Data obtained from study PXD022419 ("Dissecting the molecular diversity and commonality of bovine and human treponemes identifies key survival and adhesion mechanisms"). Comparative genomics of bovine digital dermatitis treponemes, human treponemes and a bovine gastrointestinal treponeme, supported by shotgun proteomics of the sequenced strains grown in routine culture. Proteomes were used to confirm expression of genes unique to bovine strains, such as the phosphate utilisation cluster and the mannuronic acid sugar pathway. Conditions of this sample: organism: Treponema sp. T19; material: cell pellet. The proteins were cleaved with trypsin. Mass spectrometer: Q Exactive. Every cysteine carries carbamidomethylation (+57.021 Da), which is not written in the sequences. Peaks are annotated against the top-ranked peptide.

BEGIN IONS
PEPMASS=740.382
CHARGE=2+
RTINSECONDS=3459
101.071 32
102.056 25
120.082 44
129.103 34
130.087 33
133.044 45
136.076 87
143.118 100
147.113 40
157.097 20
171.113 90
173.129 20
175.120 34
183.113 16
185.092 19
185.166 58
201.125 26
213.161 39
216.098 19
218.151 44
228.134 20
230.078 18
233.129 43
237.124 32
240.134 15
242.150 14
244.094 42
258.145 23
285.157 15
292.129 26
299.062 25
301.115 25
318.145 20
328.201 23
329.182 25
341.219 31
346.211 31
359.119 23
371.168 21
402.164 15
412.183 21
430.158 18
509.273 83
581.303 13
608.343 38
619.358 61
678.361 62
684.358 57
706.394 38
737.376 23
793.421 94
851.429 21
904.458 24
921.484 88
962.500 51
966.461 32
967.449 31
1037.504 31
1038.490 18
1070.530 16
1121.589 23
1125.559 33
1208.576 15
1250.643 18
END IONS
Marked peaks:
y1 +K: 147.11
y9: 962.50
y10 +Y: 1125.56
b2 +GI: 171.11
b3 +S: 258.15
y1-H2O: 129.10
y1-NH3: 130.09
b3-H2O: 240.13
a2: 143.12
internal-PYG: 318.15
imm. C(cam): 133.04
imm. Y: 136.08
Top hit: GISPYGSLLDCAVK
Match confidence: fairly confident, 90%
Alternatives: none in contention
Modifications: only the fixed ones
Calculated mass: 1478.7439 Da
Matched intensity: 26%
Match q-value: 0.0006
Source protein: Protein RecA (recA, A0AA87NQ37)
Looks chimeric with: VALGINEGCVGLADNEVYQAK, 3+, precursor 740.70. Ions: y2 218.15, b4 341.22, y3 346.21, y4 509.27, y5 608.34, y7 851.43, y8 966.46, b11 1070.53